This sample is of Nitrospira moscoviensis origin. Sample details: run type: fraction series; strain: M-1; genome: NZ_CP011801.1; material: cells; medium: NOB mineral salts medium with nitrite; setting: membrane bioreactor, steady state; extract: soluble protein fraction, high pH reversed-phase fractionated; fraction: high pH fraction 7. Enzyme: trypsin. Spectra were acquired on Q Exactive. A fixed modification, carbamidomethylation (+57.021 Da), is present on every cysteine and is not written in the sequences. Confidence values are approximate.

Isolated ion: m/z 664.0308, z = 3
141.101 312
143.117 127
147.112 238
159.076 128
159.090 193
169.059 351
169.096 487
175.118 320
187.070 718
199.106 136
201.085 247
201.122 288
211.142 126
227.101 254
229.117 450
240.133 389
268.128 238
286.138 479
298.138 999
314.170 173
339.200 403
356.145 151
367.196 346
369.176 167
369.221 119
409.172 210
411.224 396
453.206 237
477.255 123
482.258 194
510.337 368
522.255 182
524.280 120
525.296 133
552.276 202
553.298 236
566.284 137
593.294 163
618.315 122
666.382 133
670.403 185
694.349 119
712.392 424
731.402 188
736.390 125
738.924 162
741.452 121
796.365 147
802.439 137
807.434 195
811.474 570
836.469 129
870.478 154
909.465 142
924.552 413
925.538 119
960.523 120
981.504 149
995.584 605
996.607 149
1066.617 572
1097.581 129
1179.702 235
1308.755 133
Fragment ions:
y1 +K 147.112
y4 +HLL 510.337
y6 +SD 712.392
y7 +V 811.474
y8 +L 924.552
y9 +A 995.584
y10 +A 1066.617
y11 +L 1179.702
y12 +E 1308.755
y14^2 +PA 738.924
b2 +EG 187.070
b3 +V 286.138
y10-NH3^2 525.296
b2-H2O 169.059
b3-H2O 268.128
b4-H2O 367.196
b6-H2O 593.294
a2 159.076
EPA internal 298.138
AEL internal 314.170
PAEL internal 411.224
SDHL internal 453.206
PAELA internal 482.258
PAELAA internal 553.298
Leading candidate: EGVVEPAELAALVSDHLLK
Certainty: 0.99
Other candidates: none
Molecular formula: C89H148N22O29; Theoretical neutral mass: 1989.0783 Da; Precursor mass error: -3.9 ppm; Share of listed intensity explained: 52%; Bond coverage: 12 of 18